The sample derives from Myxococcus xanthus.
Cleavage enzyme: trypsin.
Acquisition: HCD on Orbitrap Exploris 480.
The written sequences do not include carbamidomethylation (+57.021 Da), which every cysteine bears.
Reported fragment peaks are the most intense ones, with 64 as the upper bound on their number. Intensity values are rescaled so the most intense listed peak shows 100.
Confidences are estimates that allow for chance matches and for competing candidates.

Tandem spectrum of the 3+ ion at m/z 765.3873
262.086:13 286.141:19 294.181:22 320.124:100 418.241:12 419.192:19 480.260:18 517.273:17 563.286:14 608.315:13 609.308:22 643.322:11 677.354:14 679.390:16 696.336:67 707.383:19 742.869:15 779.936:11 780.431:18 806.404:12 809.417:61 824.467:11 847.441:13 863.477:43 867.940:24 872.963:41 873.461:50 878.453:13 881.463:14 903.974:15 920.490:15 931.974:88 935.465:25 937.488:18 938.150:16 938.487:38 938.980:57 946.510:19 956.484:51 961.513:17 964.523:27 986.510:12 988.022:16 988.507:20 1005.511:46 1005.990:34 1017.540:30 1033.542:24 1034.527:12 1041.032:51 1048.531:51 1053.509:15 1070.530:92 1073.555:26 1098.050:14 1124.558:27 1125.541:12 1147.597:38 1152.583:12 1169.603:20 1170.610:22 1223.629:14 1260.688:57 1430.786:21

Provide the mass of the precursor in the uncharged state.
In daltons, 2293.140, from (m/z − 1.00728) × 3.

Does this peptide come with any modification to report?
None.

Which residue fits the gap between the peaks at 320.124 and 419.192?
The difference is 99.068, which corresponds to valine (V), residue mass 99.068.

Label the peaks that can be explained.
y6 at 677.354, y7 at 806.404, y8 at 935.465, y9 at 1048.531, y10 at 1147.597, y11 at 1260.688, y13 at 1430.786, y15(2+) at 779.936, y17(2+) at 872.963, y18(2+) at 938.487, y19(2+) at 988.022, b3 at 320.124, b4 at 419.192, y13-NH3(2+) at 707.383, y15(2+) M+1 at 780.431, y17(2+) M+1 at 873.461, y18(2+) M+1 at 938.980

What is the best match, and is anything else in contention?
DGFVMGEGAGILVLEEMEAAKK
How sure: almost certain
Further peaks fit a co-eluting peptide: VSGGLHGVGVTCVNFLSEWFK, 3+, precursor 765.05. Ions: y2 at 294.181, y3 at 480.260, b7 at 608.315, y5 at 696.336, y6 at 809.417, b10 at 863.477, y7 at 956.484, b11 at 964.523, y8 at 1070.530, b12 at 1124.558, y9 at 1169.603, b13 at 1223.629